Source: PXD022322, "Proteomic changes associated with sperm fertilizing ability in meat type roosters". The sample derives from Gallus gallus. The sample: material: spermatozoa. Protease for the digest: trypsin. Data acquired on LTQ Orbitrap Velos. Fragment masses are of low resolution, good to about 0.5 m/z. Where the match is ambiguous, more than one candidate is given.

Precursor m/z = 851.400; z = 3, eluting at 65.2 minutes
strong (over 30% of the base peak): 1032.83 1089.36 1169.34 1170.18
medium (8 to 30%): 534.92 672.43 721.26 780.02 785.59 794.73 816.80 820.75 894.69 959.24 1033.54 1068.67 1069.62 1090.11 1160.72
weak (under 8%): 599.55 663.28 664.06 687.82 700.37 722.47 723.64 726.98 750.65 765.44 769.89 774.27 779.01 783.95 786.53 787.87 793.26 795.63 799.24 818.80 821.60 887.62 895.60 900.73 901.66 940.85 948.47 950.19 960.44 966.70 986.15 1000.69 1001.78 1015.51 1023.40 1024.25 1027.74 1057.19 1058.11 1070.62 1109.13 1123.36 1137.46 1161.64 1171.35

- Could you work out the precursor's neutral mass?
  2551.178 Da, obtained as 3 × (m/z − 1.00728).

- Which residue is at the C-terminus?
  Lysine, symbol K.

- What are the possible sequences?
  SQC(+57.02)IM(+15.99)EAEFDEKPADLPSLVEK
Confidence: 0.99
Close rivals: -

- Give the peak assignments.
  y10 2+ (534.92) | y6 (672.43) | y13 2+ (721.26) | b6 (765.44) | y20 3+ (780.02) | y7 (785.59) | y7 13C (786.53) | y14 2+ (794.73) | y16 2+ (894.69) | y17 2+ (959.24) | y18 2+ (1032.83) | y10 (1068.67) | y10 13C (1069.62) | y19 2+ (1089.36) | y20 2+ (1169.34)

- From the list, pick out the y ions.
  y6, y7, y10, y13, y14, y16, y17, y18, y19 and y20.

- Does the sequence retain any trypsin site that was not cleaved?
  No site was missed.

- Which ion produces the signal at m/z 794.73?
  The signal at m/z 794.73 corresponds to y14 2+, namely the last 14 residues (FDEKPADLPSLVEK), charge 2+.

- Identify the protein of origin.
  Albumin (ALB, P19121), residues 315 to 336.